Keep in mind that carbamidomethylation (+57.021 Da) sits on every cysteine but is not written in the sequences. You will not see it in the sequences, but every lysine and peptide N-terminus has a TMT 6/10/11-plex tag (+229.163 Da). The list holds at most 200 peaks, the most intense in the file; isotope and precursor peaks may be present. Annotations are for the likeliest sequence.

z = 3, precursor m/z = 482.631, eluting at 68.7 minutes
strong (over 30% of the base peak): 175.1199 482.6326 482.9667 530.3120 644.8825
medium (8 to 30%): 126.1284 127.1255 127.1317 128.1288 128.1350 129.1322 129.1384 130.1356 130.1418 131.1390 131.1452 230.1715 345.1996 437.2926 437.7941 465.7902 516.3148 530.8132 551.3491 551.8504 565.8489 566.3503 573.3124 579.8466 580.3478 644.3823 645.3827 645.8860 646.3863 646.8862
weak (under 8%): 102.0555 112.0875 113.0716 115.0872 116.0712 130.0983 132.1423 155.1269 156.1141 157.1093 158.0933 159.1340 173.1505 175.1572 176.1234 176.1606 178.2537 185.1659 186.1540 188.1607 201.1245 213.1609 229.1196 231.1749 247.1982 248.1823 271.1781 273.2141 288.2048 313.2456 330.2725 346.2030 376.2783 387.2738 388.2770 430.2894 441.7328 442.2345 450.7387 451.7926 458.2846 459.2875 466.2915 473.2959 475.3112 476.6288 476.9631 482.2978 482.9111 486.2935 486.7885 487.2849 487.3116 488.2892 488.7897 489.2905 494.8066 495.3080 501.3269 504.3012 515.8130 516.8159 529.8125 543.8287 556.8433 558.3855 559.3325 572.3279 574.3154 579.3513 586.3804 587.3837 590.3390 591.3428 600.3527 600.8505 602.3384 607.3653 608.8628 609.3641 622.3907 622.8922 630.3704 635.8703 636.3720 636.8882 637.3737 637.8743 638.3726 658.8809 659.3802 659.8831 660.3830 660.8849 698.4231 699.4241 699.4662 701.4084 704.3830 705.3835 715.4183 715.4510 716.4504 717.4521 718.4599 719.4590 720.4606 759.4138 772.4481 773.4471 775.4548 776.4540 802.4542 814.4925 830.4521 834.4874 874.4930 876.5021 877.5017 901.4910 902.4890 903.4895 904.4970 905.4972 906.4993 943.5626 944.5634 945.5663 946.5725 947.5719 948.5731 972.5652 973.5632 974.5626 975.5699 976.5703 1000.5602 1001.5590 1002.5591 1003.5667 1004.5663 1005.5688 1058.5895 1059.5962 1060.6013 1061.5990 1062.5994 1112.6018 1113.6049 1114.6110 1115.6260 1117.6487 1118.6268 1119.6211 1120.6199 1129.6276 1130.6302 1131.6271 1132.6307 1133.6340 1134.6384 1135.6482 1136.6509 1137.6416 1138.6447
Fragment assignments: 175.1199 y1 +R, 288.2048 y2 +I, 387.2738 y3 +V, 516.3148 y4 +E, 437.2926 y5(2+) +K, 494.8066 y6(2+) +D, 551.3491 y7(2+) +L, 345.1996 b1 +D, 458.2846 b2 +L, 573.3124 b3 +D, 465.7902 b4(2+) +K, 530.3120 b5(2+) +E, 579.8466 b6(2+) +V, 157.1093 y1-18, 158.0933 y1-17, 271.1781 y2-17, 486.2935 y6-17(2+), 430.2894 a2, 476.6288 precursor-18(3+), 482.6326 precursor(3+), 185.1659 internal VI-28, 201.1245 internal LD-28, 213.1609 internal VI, 229.1196 internal LD, 473.2959 internal DK, 487.3116 internal KE, 586.3804 internal LDK, 602.3384 internal DKE, 699.4662 internal KEVI, 701.4084 internal DKEV, 102.0555 imm(E), 112.0875 imm(R-17), 230.1715 intact tag, 126.1284 reporter, 127.1255 reporter, 127.1317 reporter, 128.1288 reporter, 128.1350 reporter, 129.1322 reporter, 129.1384 reporter, 130.1356 reporter, 130.1418 reporter, 131.1390 reporter, 131.1452 reporter, 132.1423 reporter+i, 176.1234 y1+i, 231.1749 intact tag+i, 346.2030 b1+i, 388.2770 y3+i, 437.7941 y5(2+)+i, 459.2875 b2+i, 466.2915 b4(2+)+i, 482.9667 precursor(3+)+i, 495.3080 y6(2+)+i, 530.8132 b5(2+)+i, 551.8504 y7(2+)+i, 574.3154 b3+i, 580.3478 b6(2+)+i, 587.3837 internal LDK+i
Best hit: DLDKEVIR, 99%
PTMs: only the fixed ones
Monoisotopic mass: 1444.8655 Da
Explained intensity: 63%
Bond coverage: 7 of 7
Species: Desulfitobacterium hafniense
Order not fixed by the main ion series: none

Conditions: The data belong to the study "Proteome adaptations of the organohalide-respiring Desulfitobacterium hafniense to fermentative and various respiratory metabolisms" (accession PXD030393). Sampled organism(s): Desulfitobacterium hafniense DCB-2. Sample conditions: strain: DCB-2; material: cells; extract: OFF-Gel peptide fraction; fraction: 02. Digestion: trypsin. Fragmentation by HCD; spectra measured on Orbitrap Fusion Lumos.